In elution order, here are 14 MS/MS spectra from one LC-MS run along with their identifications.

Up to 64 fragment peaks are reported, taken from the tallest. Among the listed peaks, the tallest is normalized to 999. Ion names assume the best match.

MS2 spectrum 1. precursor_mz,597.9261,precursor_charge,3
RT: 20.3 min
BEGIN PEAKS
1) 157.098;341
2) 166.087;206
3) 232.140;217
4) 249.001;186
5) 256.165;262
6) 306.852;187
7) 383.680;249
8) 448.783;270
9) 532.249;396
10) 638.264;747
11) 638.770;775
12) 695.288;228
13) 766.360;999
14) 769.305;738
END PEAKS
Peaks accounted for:
- y_2, 232.14
- y_6, 532.25
- y_8, 766.36
- y_8++, 383.68
- y_12++, 638.26
- y_13++, 695.29
- b_2, 157.10
- b_3, 256.17
- y_12++ isotope, 638.77
Potential peptides:
  GVVM[Oxidation]NPC[Carbamidomethyl]DHPHGGGEGR (0.90)
Molecular formula: C71H110N26O25S2 | Error: -0.7 ppm | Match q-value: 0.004

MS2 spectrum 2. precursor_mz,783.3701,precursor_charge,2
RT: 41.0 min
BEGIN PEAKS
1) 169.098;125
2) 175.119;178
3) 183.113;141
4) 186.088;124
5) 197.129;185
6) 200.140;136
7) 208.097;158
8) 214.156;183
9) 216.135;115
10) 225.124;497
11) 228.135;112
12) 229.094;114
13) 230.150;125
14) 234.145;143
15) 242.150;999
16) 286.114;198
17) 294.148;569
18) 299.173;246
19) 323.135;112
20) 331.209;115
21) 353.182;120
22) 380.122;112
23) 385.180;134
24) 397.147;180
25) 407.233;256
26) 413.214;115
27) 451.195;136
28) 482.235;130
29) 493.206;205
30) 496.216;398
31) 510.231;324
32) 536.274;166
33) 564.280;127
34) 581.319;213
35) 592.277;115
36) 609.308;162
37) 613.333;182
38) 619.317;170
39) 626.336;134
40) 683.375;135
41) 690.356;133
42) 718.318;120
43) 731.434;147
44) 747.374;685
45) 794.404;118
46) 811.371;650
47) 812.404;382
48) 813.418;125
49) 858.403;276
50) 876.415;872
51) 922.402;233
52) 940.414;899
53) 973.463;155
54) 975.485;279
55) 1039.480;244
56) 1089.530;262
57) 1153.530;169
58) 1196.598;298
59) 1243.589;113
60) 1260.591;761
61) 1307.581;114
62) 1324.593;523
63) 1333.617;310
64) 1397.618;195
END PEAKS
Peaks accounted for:
- y_2, 294.15
- y_3, 407.23
- y_4, 536.27
- y_7, 811.37
- y_8, 940.41
- y_9, 1039.48
- y_10, 1153.53
- y_12, 1324.59
- b_2, 242.15
- b_3, 299.17
- b_4, 413.21
- b_6, 626.34
- b_8, 812.40
- y_2-CH4SO, 230.15
- y_5-CH4SO, 619.32
- y_7-CH4SO, 747.37
- y_8-CH4SO, 876.42
- y_8-H2O, 922.40
- y_9-CH4SO, 975.49
- y_10-CH4SO, 1089.53
- y_12-CH4SO, 1260.59
- y_12-NH3, 1307.58
- y_13-NH3++, 718.32
- b_2-NH3, 225.12
- b_5-NH3, 510.23
- b_6-NH3, 609.31
- a_2, 214.16
- QG internal, 186.09
- NN internal, 229.09
- GNN internal, 286.11
Potential peptides:
  LQGNNVEGAM[Oxidation]ELM[Oxidation]K (0.99)
Molecular formula: C63H108N18O24S2 | Error: +2.0 ppm | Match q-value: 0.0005

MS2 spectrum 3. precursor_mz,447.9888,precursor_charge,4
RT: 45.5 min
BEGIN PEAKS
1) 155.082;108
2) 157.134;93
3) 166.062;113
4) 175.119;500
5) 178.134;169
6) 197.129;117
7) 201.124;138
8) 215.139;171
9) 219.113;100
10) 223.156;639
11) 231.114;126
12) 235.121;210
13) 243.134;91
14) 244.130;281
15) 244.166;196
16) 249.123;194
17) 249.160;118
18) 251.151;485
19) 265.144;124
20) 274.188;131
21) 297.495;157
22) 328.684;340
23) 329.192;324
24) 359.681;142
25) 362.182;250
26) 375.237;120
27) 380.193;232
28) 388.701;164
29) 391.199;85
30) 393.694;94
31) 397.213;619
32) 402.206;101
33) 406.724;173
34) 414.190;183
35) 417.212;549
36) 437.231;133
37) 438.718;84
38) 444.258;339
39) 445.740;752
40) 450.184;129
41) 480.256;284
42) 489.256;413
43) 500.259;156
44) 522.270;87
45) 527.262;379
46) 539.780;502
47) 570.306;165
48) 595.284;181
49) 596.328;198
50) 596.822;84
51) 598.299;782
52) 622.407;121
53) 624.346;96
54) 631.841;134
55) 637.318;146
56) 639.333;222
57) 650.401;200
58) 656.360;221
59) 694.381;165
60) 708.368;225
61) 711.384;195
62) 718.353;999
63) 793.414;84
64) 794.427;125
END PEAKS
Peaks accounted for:
- y_1, 175.12
- y_3, 329.19
- y_7, 656.36
- y_7++, 328.68
- y_8, 793.41
- y_8++, 397.21
- y_8+++, 265.14
- y_9++, 445.74
- y_9+++, 297.50
- y_10++, 489.26
- y_11++, 539.78
- y_12++, 596.33
- y_13++, 631.84
- b_2, 251.15
- b_3, 380.19
- b_4, 527.26
- b_5, 598.30
- b_6, 711.38
- b_7++, 406.72
- y_7-NH3, 639.33
- y_8-NH3++, 388.70
- y_9-NH3++, 437.23
- b_3-H2O, 362.18
- b_7-H2O, 794.43
- a_2, 223.16
- a_5, 570.31
- PG internal, 155.08
- LT-H2O internal, 197.13
- LT internal, 215.14
- FA internal, 219.11
- PH internal, 235.12
- IE internal, 243.13
Potential peptides:
  HIEFALTSPHGGGRPGR (0.99)
Molecular formula: C78H121N27O22 | Error: +4.5 ppm | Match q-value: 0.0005

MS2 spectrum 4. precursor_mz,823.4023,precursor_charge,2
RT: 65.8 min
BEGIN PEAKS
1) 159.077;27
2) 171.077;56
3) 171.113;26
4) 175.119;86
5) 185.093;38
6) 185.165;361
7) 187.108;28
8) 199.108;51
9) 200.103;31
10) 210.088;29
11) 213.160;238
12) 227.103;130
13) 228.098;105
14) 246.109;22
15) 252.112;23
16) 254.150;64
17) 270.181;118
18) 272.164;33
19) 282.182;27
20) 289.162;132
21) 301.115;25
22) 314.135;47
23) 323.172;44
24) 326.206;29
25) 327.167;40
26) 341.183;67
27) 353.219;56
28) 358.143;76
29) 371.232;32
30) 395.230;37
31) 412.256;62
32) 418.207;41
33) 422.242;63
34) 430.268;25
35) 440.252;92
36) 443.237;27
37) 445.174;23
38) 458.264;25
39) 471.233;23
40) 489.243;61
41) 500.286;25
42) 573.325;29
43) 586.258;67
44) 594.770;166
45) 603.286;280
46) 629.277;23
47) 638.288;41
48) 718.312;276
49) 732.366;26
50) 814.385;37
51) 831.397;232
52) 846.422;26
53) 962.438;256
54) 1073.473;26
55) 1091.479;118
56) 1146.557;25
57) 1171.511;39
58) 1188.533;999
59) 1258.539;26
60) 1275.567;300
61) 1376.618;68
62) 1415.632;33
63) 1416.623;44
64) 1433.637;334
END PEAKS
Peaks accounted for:
- y_1, 175.12
- y_2, 289.16
- y_3, 418.21
- y_4, 489.24
- y_5, 603.29
- y_6, 718.31
- y_7, 831.40
- y_8, 962.44
- y_9, 1091.48
- y_10, 1188.53
- y_10++, 594.77
- y_11, 1275.57
- y_11++, 638.29
- y_12, 1376.62
- y_13, 1433.64
- b_2, 213.16
- b_3, 270.18
- b_4, 371.23
- b_5, 458.26
- y_4-H2O, 471.23
- y_5-NH3, 586.26
- y_9-H2O, 1073.47
- y_10-NH3, 1171.51
- y_11-NH3, 1258.54
- y_11-H2O++, 629.28
- y_13-H2O, 1415.63
- b_4-H2O, 353.22
- b_5-H2O, 440.25
- a_2, 185.17
- a_5, 430.27
- precursor-H2O++, 814.39
- GT internal, 159.08
- LG internal, 171.11
- SP internal, 185.09
- PE-CO internal, 199.11
- PE internal, 227.10
- GTS-H2O internal, 228.10
- GTS internal, 246.11
- LGT-H2O internal, 254.15
- LGT internal, 272.16
- DNA internal, 301.12
- SPE internal, 314.14
- PEM internal, 358.14
- SPEM internal, 445.17
- y_13-H2O isotope, 1416.62
Potential peptides:
  VLGTSPEMIDNAENR (0.99)
Molecular formula: C67H112N20O26S | Error: +7.5 ppm | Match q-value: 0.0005

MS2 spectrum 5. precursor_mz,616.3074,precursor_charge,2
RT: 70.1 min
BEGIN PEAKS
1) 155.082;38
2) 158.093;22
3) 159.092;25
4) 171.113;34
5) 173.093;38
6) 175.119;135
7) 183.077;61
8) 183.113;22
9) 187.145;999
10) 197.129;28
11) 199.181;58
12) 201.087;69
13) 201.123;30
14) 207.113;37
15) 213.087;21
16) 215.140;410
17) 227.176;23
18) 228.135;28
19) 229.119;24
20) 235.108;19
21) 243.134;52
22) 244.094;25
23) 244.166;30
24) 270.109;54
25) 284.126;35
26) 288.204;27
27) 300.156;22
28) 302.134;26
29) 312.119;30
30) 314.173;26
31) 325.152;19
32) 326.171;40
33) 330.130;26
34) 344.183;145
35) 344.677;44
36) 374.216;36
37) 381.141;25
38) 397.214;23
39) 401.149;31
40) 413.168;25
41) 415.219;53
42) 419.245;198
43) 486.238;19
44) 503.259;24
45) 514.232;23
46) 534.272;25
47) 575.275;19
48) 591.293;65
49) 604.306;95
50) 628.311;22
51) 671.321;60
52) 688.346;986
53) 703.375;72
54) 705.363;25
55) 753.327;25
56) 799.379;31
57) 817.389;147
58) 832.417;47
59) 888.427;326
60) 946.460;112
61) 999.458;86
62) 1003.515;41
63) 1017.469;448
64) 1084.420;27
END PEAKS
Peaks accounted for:
- y_1, 175.12
- y_2, 288.20
- y_3, 419.25
- y_4, 534.27
- y_5, 591.29
- y_6, 688.35
- y_6++, 344.68
- y_7, 817.39
- y_8, 888.43
- y_9, 1017.47
- b_2, 215.14
- b_3, 344.18
- b_4, 415.22
- y_1-NH3, 158.09
- y_6-NH3, 671.32
- y_7-H2O, 799.38
- y_9-H2O, 999.46
- b_2-H2O, 197.13
- b_3-H2O, 326.17
- b_4-H2O, 397.21
- a_2, 187.15
- PG internal, 155.08
- EA-CO internal, 173.09
- EA-H2O internal, 183.08
- EA internal, 201.09
- LE internal, 243.13
- PGD internal, 270.11
- EPG internal, 284.13
- EAE-H2O internal, 312.12
- LEA internal, 314.17
- EAE internal, 330.13
- PGDM internal, 401.15
- PGDMI internal, 514.23
Potential peptides:
  TLEAEPGDMIR (0.99)
Molecular formula: C51H86N14O19S | Error: +7.1 ppm | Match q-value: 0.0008

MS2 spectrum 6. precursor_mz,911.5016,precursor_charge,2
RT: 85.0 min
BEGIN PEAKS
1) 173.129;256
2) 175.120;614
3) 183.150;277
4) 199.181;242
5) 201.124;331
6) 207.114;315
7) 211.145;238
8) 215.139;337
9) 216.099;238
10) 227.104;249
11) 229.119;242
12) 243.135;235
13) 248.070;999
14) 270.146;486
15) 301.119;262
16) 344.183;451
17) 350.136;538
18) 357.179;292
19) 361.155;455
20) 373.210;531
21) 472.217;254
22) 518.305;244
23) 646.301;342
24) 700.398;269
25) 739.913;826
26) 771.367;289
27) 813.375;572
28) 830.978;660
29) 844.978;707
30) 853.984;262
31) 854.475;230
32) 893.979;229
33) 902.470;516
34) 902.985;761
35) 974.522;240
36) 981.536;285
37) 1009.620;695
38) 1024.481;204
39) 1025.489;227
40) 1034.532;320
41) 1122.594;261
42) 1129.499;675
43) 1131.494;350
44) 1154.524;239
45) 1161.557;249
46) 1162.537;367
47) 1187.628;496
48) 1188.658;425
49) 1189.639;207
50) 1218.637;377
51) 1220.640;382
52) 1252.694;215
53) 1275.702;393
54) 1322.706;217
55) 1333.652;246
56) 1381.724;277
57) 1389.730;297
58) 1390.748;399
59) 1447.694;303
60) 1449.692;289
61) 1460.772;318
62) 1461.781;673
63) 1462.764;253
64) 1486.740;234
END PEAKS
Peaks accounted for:
- y_3, 344.18
- y_6, 700.40
- y_9, 1009.62
- y_11, 1252.69
- y_12, 1381.72
- b_7, 813.38
- b_10, 1122.59
- b_12, 1322.71
- b_13++, 739.91
- b_15++, 844.98
- y_2-H2O, 229.12
- b_13-H2O, 1460.77
- b_13-NH3, 1461.78
- precursor-NH3++, 902.99
Potential peptides:
  GINRENEPVLSLRPID (0.90)
Molecular formula: C78H132N24O26 | Error: +7.8 ppm | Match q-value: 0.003

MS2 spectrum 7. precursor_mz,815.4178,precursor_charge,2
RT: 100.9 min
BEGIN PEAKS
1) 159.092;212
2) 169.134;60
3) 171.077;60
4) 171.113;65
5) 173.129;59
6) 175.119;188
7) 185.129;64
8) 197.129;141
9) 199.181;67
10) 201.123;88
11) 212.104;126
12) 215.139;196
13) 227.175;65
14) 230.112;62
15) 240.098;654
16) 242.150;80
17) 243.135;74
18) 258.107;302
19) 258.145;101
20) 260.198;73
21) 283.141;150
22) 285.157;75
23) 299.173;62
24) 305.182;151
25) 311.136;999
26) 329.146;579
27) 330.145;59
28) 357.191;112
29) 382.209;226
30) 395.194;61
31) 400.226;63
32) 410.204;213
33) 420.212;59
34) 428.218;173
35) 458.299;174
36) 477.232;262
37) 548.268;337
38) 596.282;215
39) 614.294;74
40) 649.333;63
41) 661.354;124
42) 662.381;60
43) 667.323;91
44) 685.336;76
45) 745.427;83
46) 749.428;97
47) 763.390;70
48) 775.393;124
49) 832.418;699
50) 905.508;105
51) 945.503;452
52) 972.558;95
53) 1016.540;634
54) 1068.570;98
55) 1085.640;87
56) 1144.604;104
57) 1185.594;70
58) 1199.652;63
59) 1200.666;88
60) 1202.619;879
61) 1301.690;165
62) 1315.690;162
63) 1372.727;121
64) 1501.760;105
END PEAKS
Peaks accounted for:
- y_3, 305.18
- y_4, 420.21
- y_5, 477.23
- y_6, 548.27
- y_7, 661.35
- y_8, 775.39
- y_9, 832.42
- y_10, 945.50
- y_11, 1016.54
- y_12, 1202.62
- y_13, 1301.69
- y_14, 1372.73
- b_2, 258.11
- b_3, 329.15
- b_4, 428.22
- b_5, 614.29
- b_6, 685.34
- y_2-NH3, 201.12
- y_12-NH3, 1185.59
- b_2-H2O, 240.10
- b_3-H2O, 311.14
- b_4-H2O, 410.20
- b_5-H2O, 596.28
- b_6-H2O, 667.32
- a_2, 230.11
- AV internal, 171.11
- AL internal, 185.13
- ALG internal, 242.15
- LGN internal, 285.16
- QAV internal, 299.17
- AVW internal, 357.19
- Imm-W, 159.09
Potential peptides:
  EQAVWALGNIAGDSAK (0.99)
Molecular formula: C71H112N20O24 | Error: +3.2 ppm | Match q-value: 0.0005

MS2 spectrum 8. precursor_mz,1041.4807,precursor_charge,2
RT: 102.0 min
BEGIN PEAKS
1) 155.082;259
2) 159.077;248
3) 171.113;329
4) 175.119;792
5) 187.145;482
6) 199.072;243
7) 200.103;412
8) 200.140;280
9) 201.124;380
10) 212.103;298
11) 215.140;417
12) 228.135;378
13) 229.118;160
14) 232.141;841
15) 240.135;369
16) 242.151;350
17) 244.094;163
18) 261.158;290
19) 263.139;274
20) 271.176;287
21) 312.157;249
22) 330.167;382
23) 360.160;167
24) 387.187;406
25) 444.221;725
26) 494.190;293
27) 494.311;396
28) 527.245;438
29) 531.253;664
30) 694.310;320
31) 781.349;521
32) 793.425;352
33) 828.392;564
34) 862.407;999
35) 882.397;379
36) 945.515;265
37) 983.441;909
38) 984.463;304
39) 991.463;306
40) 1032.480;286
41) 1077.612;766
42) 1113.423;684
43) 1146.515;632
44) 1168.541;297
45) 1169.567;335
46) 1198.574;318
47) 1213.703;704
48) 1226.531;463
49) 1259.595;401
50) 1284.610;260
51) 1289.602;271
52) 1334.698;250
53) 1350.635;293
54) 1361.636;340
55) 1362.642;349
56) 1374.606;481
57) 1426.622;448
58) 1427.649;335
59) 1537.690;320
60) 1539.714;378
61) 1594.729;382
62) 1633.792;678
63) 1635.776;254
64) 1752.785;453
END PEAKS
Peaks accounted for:
- y_1, 175.12
- y_2, 232.14
- y_4, 444.22
- y_5, 531.25
- y_6, 694.31
- y_7, 781.35
- y_8, 882.40
- y_9, 983.44
- y_10, 1146.52
- y_11, 1259.60
- y_12, 1374.61
- y_13, 1537.69
- y_16, 1752.79
- b_3, 330.17
- b_4, 387.19
- b_2-H2O, 199.07
- b_3-H2O, 312.16
- b_6-H2O, 527.25
- precursor-H2O++, 1032.48
Potential peptides:
  [Acetyl]-SSIGTGYDLYTTSYSPDGR (0.99)
Molecular formula: C90H132N22O35 | Error: +11.7 ppm | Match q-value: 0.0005

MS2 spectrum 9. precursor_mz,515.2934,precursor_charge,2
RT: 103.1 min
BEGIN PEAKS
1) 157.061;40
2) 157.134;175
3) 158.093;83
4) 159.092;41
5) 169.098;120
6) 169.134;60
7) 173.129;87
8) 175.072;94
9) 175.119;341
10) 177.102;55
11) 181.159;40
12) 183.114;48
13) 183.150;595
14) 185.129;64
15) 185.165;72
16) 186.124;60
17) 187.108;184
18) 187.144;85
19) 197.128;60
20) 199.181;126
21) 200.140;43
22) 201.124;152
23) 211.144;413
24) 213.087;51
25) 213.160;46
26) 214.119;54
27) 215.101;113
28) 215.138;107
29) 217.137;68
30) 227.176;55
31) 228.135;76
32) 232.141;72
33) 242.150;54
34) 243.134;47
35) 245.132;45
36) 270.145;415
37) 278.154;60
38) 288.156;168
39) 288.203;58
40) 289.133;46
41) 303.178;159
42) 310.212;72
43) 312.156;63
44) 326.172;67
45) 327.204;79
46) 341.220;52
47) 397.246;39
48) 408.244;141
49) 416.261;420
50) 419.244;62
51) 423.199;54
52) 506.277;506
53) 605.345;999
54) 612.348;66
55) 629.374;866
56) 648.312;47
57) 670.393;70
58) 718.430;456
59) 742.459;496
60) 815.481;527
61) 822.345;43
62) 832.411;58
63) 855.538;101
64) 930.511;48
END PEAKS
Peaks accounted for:
- y_1, 175.12
- y_3, 419.24
- y_4, 506.28
- y_5, 605.35
- y_5++, 303.18
- y_6, 718.43
- y_7, 815.48
- y_7++, 408.24
- y_8, 930.51
- b_2, 215.10
- b_3, 312.16
- y_1-NH3, 158.09
- y_2-NH3, 289.13
- y_4-NH3++, 245.13
- a_2, 187.11
- PLV internal, 310.21
- DPL internal, 326.17
- PLVS internal, 397.25
Potential peptides:
  VDPLVSLMR (0.99)
Molecular formula: C45H80N12O13S | Error: +3.3 ppm | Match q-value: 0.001

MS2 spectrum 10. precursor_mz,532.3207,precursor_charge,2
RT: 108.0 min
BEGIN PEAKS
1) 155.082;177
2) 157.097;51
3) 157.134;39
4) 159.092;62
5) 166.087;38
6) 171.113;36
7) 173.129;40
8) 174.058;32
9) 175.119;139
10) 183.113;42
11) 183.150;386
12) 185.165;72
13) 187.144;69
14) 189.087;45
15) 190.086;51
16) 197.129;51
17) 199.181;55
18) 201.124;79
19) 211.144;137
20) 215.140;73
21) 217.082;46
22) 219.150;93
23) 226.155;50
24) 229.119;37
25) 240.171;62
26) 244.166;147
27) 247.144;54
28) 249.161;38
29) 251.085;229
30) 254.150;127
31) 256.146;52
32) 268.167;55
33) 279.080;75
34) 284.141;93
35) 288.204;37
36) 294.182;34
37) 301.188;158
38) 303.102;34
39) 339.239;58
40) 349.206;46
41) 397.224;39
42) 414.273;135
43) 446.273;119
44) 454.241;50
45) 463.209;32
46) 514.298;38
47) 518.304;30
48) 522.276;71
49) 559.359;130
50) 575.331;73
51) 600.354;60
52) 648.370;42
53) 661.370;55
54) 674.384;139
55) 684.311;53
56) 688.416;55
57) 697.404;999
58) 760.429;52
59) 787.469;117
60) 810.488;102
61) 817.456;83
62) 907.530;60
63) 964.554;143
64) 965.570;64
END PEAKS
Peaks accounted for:
- y_2, 244.17
- y_3, 301.19
- y_4, 414.27
- y_5, 600.35
- y_6, 697.40
- y_6++, 349.21
- y_7, 810.49
- y_9, 964.55
- b_2, 157.10
- b_3, 254.15
- b_5-H2O, 446.27
- a_3, 226.16
- GPL internal, 268.17
- LPW internal, 397.22
- Imm-W, 159.09
Potential peptides:
  VGPLPWLGPK (0.99)
Molecular formula: C53H82N12O11 | Error: +4.0 ppm | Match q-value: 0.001

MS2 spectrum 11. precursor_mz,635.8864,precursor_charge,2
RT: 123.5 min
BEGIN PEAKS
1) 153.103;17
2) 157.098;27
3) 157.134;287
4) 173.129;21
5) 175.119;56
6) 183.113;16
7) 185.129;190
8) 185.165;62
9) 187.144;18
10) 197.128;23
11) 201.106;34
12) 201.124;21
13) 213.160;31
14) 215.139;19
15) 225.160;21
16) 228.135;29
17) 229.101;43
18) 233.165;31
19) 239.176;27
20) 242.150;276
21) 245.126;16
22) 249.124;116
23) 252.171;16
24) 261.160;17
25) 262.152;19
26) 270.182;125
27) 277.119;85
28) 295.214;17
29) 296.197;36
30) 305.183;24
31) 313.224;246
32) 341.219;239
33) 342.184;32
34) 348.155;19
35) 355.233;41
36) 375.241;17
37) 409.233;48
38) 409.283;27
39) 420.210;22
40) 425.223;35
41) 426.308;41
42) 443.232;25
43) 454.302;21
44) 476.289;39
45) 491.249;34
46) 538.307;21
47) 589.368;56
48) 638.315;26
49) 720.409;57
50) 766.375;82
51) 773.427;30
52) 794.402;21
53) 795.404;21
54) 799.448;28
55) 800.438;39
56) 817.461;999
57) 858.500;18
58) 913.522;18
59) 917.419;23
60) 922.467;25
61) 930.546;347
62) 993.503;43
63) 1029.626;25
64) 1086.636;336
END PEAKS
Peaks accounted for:
- y_1, 175.12
- y_2, 262.15
- y_5, 589.37
- y_6, 720.41
- y_7, 817.46
- y_7++, 409.23
- y_8, 930.55
- y_10, 1086.64
- b_2, 185.13
- b_3, 242.15
- b_4, 341.22
- b_5, 454.30
- y_2-NH3, 245.13
- y_7-H2O, 799.45
- y_7-NH3, 800.44
- y_8-NH3, 913.52
- a_2, 157.13
- a_4, 313.22
- a_5, 426.31
- GV internal, 157.10
- IS-CO internal, 173.13
- IS-H2O internal, 183.11
- VL-CO internal, 185.17
- LT-CO internal, 187.14
- LT-H2O internal, 197.13
- PM-CO internal, 201.11
- IS internal, 201.12
- VL internal, 213.16
- LT internal, 215.14
- PM internal, 229.10
- LGV internal, 270.18
- LPM internal, 342.18
- PMLT internal, 443.23
Potential peptides:
  ALGVLPMLTISR (0.99)
Molecular formula: C57H103N15O15S | Error: +8.2 ppm | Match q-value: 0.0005

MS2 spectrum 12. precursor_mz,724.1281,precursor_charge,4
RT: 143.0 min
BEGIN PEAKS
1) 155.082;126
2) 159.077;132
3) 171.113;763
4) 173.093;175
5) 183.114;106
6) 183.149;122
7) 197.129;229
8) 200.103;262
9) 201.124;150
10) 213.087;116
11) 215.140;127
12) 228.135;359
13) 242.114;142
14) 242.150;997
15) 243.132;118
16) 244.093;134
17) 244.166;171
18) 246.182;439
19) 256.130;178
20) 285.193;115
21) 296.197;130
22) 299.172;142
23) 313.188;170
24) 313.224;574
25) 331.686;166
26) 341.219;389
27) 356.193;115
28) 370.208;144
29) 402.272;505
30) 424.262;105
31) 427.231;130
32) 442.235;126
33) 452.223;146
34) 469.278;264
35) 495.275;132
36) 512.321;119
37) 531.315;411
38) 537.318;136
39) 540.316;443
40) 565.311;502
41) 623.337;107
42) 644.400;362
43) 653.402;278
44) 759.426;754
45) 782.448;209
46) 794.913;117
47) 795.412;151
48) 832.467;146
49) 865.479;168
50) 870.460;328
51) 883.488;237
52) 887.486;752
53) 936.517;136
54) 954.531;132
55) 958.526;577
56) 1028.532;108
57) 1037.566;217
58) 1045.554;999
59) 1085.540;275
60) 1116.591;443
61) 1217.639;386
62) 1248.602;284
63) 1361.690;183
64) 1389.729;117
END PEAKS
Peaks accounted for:
- y_2, 244.17
- y_4, 495.28
- y_5, 623.34
- y_7, 883.49
- y_9, 1085.54
- y_10, 1248.60
- y_11, 1361.69
- y_14++, 794.91
- b_5, 452.22
- b_6, 565.31
- b_7++, 331.69
- b_9, 832.47
- a_6, 537.32
- y_14++ isotope, 795.41
Potential peptides:
  SGHLGLPLGC[Carbamidomethyl]AEIGAVLYSDFLQHNPK (0.90)
Molecular formula: C130H201N35O38S | Error: +8.3 ppm | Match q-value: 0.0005

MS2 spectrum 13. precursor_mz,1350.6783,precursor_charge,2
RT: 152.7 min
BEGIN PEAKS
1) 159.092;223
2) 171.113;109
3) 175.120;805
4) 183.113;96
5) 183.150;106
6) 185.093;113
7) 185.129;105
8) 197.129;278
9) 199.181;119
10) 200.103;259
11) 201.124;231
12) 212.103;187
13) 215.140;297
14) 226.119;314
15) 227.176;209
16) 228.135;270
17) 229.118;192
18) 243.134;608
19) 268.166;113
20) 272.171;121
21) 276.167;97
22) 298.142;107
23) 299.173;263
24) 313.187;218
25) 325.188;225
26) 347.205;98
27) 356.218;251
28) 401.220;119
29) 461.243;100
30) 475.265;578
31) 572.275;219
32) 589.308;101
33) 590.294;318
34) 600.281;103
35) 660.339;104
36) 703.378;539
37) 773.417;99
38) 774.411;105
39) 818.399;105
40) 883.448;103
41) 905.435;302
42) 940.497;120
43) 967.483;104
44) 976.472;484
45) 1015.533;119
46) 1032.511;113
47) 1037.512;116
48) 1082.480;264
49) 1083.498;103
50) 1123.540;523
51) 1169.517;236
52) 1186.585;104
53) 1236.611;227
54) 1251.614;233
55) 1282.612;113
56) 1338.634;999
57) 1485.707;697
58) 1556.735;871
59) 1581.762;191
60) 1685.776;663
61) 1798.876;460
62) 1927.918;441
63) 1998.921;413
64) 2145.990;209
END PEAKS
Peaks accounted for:
- y_1, 175.12
- y_2, 276.17
- y_3, 347.21
- y_4, 475.27
- y_5, 590.29
- y_6, 703.38
- y_7, 818.40
- y_8, 905.44
- y_9, 976.47
- y_10, 1123.54
- y_11, 1251.61
- y_12, 1338.63
- y_13, 1485.71
- y_14, 1556.74
- y_15, 1685.78
- y_16, 1798.88
- y_17, 1927.92
- y_18, 1998.92
- y_19, 2145.99
- b_2, 243.13
- b_3, 356.22
- b_7, 773.42
- b_9, 1015.53
- y_5-H2O, 572.28
- a_2, 215.14
- LA internal, 185.13
- AQ internal, 200.10
- DL-CO internal, 201.12
- DL internal, 229.12
- LAQ internal, 313.19
- FAEL internal, 461.24
Potential peptides:
  LELAQFAELEAFSQFASDLDQATR (0.99)
Molecular formula: C120H182N30O41 | Error: +12.6 ppm | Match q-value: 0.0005

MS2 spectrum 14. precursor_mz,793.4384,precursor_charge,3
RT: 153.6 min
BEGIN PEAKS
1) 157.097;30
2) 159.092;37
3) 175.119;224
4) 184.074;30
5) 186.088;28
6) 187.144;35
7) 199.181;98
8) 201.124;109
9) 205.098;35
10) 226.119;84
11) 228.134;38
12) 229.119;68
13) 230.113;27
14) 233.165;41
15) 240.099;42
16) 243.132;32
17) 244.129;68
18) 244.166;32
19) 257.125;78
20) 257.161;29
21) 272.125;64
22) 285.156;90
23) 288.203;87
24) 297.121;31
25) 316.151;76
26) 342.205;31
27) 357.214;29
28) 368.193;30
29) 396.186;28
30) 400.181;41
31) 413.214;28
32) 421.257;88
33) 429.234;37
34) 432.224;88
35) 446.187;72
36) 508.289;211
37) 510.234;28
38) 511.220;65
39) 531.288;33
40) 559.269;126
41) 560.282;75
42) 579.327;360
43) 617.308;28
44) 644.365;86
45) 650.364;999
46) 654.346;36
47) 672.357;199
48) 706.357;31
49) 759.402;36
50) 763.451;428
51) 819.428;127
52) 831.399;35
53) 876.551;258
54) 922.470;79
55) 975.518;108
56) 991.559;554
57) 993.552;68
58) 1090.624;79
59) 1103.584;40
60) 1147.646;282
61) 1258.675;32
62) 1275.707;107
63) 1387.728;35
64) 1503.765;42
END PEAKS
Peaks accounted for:
- y_1, 175.12
- y_3, 421.26
- y_4, 508.29
- y_5, 579.33
- y_6, 650.36
- y_7, 763.45
- y_9, 991.56
- y_10, 1090.62
- y_11, 1147.65
- y_12, 1275.71
- b_2, 244.13
- b_4, 446.19
- b_5, 559.27
- b_6, 672.36
- b_7, 819.43
- b_9, 975.52
- b_10, 1103.58
- b_13, 1387.73
- y_2-NH3, 257.16
- y_12-NH3, 1258.68
- b_2-H2O, 226.12
- b_6-H2O, 654.35
- a_6, 644.37
- GV internal, 157.10
- QG internal, 186.09
- DL-CO internal, 201.12
- FG internal, 205.10
- VQ internal, 228.13
- DL internal, 229.12
- AAS internal, 230.11
- QQ internal, 257.13
- GVD internal, 272.13
- GVQ internal, 285.16
- SDL internal, 316.15
- DLI internal, 342.21
- QGVD internal, 400.18
- GVQQ internal, 413.21
- SDLI internal, 429.23
- FGVQ internal, 432.22
Potential peptides:
  DKSDLIFGVQQGVDLIAASFVR (0.99)
Molecular formula: C107H172N28O33 | Error: +12.3 ppm | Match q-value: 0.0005

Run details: The proteins were cleaved with trypsin. Note that the instrument was Q Exactive.